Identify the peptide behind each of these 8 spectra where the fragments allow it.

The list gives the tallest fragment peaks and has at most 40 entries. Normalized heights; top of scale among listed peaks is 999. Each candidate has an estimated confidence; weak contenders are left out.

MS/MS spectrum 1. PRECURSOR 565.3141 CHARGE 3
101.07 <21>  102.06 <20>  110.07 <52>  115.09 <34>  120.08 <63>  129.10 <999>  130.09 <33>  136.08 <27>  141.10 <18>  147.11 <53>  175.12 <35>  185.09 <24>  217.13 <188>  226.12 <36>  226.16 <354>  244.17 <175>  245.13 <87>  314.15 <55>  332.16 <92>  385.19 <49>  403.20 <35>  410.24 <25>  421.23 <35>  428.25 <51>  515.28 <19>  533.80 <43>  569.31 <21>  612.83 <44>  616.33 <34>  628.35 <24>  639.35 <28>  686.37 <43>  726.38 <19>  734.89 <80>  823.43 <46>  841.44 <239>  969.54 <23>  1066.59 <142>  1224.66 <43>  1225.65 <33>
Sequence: PKPFSAPKPQTSPSPK
Probability: 99%
Could also be: nothing close
Modifications: none; Chemical formula: C78H124N20O22; Error: +0.3 ppm; Protein: Adenylyl cyclase-associated protein 1 (CAP1, Q01518); Position in protein: 297-312; Organism: Homo sapiens; Observed mass: 1692.920 Da; Order not fixed by the main ion series: P1-K2, P9-Q10, P13-S14
Fragment assignments:
101.07 → imm(Q)
120.08 → imm(F)
129.10 → y1-H2O
130.09 → y1-NH3
147.11 → y1
185.09 → SP internal
217.13 → PF-CO internal
226.16 → b2
244.17 → y2
245.13 → PF internal
314.15 → PFS-H2O internal
332.16 → PFS internal
403.20 → PFSA internal
410.24 → y4-H2O
421.23 → y8++
428.25 → y4
515.28 → y5
533.80 → y10++
569.31 → y11++
612.83 → y12++
616.33 → y6
628.35 → b6
639.35 → PKPQTS internal
686.37 → y13++
726.38 → y7-H2O
734.89 → y14++
823.43 → y8-H2O
841.44 → y8
969.54 → y9
1066.59 → y10
1224.66 → y12

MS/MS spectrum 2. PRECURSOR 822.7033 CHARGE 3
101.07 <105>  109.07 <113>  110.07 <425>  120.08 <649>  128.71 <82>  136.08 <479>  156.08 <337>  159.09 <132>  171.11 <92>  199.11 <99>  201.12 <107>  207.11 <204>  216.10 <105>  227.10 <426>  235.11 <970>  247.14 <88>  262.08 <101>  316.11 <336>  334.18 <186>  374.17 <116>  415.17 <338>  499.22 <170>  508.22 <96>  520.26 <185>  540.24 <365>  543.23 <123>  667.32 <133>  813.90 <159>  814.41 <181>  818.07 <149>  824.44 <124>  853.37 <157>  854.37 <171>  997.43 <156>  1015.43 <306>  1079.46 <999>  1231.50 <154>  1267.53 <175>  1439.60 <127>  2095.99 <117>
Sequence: YAVWFGGSM(ox)LASTPEFYQVC(cam)H
Probability: 99%
Could also be: nothing close
Modifications: oxidation on M9 and carbamidomethylation on C20; Chemical formula: C114H156N26O32S2; Error: +2.4 ppm; Protein: Actin-related protein 3 (ACTR3, P61158); Position in protein: 375-395; Organism: Homo sapiens; Observed mass: 2465.088 Da; Order not fixed by the main ion series: Y1-A2, G6-M9, L10-A11, S12-T13, P14-E15, F16-Y17
Fragment assignments:
101.07 → imm(Q)
110.07 → imm(H)
120.08 → imm(F)
136.08 → imm(Y)
156.08 → y1
159.09 → imm(W)
171.11 → AV internal
199.11 → TP internal
207.11 → a2
227.10 → PE internal
235.11 → b2
316.11 → y2
334.18 → b3
374.17 → PEF internal
415.17 → y3
520.26 → b4
540.24 → y8++
543.23 → y4
667.32 → b5
853.37 → y6
854.37 → y6 13C
997.43 → b9-H2O
1015.43 → b9
1079.46 → y8
1267.53 → y10

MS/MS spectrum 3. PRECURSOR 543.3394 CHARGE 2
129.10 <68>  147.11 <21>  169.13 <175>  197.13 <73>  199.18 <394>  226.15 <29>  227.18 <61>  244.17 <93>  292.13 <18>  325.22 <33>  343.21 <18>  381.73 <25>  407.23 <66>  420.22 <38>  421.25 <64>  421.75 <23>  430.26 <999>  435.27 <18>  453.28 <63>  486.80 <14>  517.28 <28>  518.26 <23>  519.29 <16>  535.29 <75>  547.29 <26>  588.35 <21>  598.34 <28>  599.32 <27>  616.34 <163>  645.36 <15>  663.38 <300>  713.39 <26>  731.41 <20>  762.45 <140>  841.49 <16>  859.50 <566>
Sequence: LIPVKQYPK
Probability: 99%
Could also be: nothing close
Modifications: none; Chemical formula: C53H88N12O12; Error: -0.2 ppm; Observed mass: 1084.664 Da; Order not fixed by the main ion series: none
Fragment assignments:
129.10 → y1-H2O
147.11 → y1
169.13 → PV-CO internal
197.13 → PV internal
199.18 → a2
226.15 → y2-H2O
227.18 → b2
244.17 → y2
292.13 → QY internal
325.22 → PVK internal
381.73 → y6++
407.23 → y3
420.22 → KQY internal
421.75 → y7-NH3++
430.26 → y7++
453.28 → PVKQ internal
486.80 → y8++
517.28 → y4-H2O
518.26 → y4-NH3
535.29 → y4
616.34 → PVKQY internal
663.38 → y5
713.39 → PVKQYP internal
762.45 → y6
859.50 → y7

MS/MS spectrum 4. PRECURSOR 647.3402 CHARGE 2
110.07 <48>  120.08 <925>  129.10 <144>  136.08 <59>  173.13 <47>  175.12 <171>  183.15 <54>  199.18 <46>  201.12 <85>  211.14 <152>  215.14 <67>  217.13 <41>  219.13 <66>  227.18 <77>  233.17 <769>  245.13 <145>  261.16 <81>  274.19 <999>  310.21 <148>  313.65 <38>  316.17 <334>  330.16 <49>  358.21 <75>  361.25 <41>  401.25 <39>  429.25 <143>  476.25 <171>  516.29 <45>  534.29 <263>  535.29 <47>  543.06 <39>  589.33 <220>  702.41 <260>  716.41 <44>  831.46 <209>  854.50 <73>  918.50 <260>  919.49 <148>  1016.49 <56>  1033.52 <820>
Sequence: LFN(deam)SELLSDVR
Probability: 99%
Could also be: nothing close
Modifications: deamidation on N3; Chemical formula: C57H92N14O20; Error: +3.6 ppm; Protein: BTB/POZ domain-containing protein 1 (BTBD1, Q9H0C5); Position in protein: 62-72; Organism: Homo sapiens; Observed mass: 1292.666 Da; Order not fixed by the main ion series: L1-F2, S8-D9
Fragment assignments:
120.08 → imm(F)
173.13 → LS-CO internal
175.12 → y1
199.18 → LL-CO internal
201.12 → LS internal
227.18 → LL internal
233.17 → a2
261.16 → b2
274.19 → y2
330.16 → SEL internal
476.25 → y4
589.33 → y5
702.41 → y6
831.46 → y7
918.50 → y8
1016.49 → y9-NH3
1033.52 → y9

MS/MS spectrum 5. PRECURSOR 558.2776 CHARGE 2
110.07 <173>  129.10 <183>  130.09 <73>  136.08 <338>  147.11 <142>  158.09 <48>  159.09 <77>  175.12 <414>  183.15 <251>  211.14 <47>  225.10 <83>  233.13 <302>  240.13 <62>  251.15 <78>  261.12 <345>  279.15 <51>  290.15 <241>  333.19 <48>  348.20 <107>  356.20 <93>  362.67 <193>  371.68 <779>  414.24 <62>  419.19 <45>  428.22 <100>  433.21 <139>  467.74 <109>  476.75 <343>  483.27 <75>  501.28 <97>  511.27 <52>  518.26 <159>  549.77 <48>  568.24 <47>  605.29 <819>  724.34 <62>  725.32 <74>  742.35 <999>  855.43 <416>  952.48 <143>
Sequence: YPIHSVEDR
Probability: 99%
Could also be: nothing close
Modifications: none; Chemical formula: C49H74N14O16; Error: -0.1 ppm; Protein: Glycine amidinotransferase, mitochondrial (GATM, P50440); Position in protein: 227-235; Organism: Homo sapiens; Observed mass: 1114.541 Da; Order not fixed by the main ion series: none
Fragment assignments:
110.07 → imm(H)
136.08 → imm(Y)
158.09 → y1-NH3
175.12 → y1
183.15 → PI-CO internal
211.14 → PI internal
225.10 → HS internal
233.13 → a2
251.15 → IH internal
261.12 → b2
290.15 → y2
348.20 → PIH internal
356.20 → b3-H2O
362.67 → y6-H2O++
371.68 → y6++
419.19 → y3
428.22 → y7++
467.74 → y8-H2O++
476.75 → y8++
483.27 → a4
511.27 → b4
518.26 → y4
549.77 → precursor-NH3++
605.29 → y5
724.34 → y6-H2O
725.32 → y6-NH3
742.35 → y6
855.43 → y7
952.48 → y8

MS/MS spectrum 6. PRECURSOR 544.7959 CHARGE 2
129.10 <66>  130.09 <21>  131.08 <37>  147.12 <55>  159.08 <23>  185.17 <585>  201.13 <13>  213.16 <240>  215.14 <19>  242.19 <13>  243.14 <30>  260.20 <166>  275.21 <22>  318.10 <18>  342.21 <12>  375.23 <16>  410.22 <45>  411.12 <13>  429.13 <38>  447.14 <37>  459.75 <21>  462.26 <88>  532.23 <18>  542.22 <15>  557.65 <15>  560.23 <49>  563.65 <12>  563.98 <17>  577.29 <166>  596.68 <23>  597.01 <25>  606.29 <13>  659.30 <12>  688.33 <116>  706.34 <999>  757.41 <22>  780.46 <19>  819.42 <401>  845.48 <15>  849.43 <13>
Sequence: (ac)-KVLEDSDLK
Probability: 60%
Could also be: K(ac)VLEDSDLK (confidence 40%)
Protein: Endoplasmic reticulum chaperone BiP (HSPA5, P11021); Position in protein: 344-352; Organism: Homo sapiens; Observed mass: 1087.577 Da
Fragment assignments (top candidate):
129.10 → y1-H2O
130.09 → y1-NH3
147.12 → y1
185.17 → VL-CO internal
213.16 → VL internal
215.14 → LE-CO internal
242.19 → a2
243.14 → LE internal
260.20 → y2
318.10 → DSD internal
342.21 → VLE internal
375.23 → y3
410.22 → y7++
447.14 → EDSD internal
459.75 → y8++
462.26 → y4
577.29 → y5
688.33 → y6-H2O
706.34 → y6
819.42 → y7

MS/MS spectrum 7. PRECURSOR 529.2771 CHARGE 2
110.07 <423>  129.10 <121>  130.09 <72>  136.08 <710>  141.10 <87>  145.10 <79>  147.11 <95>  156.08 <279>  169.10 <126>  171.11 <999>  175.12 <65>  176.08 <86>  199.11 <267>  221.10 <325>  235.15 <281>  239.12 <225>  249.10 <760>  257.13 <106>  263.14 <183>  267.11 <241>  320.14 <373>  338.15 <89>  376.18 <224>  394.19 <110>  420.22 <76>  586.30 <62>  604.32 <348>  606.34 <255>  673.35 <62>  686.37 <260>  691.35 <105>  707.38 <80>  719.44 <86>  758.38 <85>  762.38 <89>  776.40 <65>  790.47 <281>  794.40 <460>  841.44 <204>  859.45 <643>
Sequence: TPPASPLHTH
Probability: 99%
Could also be: nothing close
Modifications: none; Chemical formula: C47H72N14O14; Error: +4.2 ppm; Protein: Copine-5 (CPNE5, Q9HCH3); Position in protein: 583-592; Organism: Homo sapiens; Observed mass: 1056.540 Da; Order not fixed by the main ion series: T1-P2, P3-A4, P6-L7
Fragment assignments:
110.07 → imm(H)
141.10 → PA-CO internal
156.08 → y1
169.10 → PA internal
171.11 → a2
199.11 → b2
239.12 → y2-H2O
257.13 → y2
376.18 → y3-H2O
394.19 → y3
604.32 → y5
673.35 → y6-H2O
691.35 → y6
841.44 → y8-H2O
859.45 → y8

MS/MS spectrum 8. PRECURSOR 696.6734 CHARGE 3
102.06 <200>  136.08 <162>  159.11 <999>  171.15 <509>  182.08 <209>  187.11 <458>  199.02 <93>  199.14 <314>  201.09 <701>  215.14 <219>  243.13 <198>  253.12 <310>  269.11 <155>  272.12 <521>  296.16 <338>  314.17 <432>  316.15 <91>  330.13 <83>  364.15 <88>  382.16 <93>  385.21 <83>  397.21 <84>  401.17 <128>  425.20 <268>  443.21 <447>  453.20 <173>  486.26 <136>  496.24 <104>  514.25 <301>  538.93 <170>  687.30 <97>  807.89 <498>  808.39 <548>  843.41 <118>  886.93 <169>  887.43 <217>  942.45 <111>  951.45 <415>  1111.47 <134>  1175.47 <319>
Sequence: SVESAPAVEEEKGEELEQK
Probability: 60%
Could also be: another sequence or form (confidence 40%)
Observed mass: 2086.998 Da
Fragment assignments:
102.06 → imm(E)
159.11 → a2
187.11 → b2
316.15 → b3
397.21 → PAVE internal
807.89 → y14++
808.39 → y14++ 13C
843.41 → y15++
886.93 → y16++
887.43 → y16++ 13C
942.45 → y17-H2O++
951.45 → y17++

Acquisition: The biological source of the sample is Homo sapiens. Ion dissociation was performed by HCD.